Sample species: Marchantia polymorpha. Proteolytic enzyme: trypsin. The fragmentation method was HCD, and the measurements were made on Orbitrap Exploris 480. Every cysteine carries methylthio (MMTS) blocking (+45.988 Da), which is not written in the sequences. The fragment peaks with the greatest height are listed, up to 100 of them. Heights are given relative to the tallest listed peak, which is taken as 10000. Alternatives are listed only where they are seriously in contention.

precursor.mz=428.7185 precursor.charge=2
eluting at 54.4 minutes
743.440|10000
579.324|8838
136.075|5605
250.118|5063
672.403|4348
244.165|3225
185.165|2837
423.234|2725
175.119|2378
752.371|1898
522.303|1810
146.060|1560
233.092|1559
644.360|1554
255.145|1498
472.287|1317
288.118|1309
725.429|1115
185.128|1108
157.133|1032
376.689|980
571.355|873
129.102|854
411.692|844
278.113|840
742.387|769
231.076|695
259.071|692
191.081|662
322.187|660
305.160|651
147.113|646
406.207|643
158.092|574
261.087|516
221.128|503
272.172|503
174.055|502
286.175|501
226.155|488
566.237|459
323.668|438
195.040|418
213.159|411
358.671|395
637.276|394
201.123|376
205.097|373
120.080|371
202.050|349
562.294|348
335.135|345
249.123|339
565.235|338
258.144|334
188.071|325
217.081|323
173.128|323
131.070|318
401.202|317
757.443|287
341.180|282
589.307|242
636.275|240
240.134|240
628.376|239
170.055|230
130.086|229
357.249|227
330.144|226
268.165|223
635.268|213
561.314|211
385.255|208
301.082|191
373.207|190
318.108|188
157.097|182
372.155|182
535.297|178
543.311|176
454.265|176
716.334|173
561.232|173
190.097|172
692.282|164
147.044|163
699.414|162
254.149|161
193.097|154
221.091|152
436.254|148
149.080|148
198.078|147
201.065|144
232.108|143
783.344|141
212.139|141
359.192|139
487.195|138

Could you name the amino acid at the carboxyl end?
Arginine (R)

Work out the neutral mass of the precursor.
Take the m/z, subtract 1.00728, multiply what remains by 2, and you get 855.422 Da.

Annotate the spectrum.
  579.324 y5
  136.075 imm(Y)
  250.118 a2
  423.234 y3
  175.119 y1
  522.303 y4
  278.113 b2
  742.387 y6
  322.187 y2
  305.160 y2-NH3
  406.207 y3-NH3
  158.092 y1-NH3
  261.087 b2-NH3
  120.080 imm(F)
  562.294 y5-NH3
  335.135 b3
  258.144 internal GVT
  240.134 internal GVT-H2O
  561.314 y5-H2O
  318.108 b3-NH3

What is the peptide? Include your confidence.
NYGVTFR - secure, 99%

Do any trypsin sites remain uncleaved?
Zero.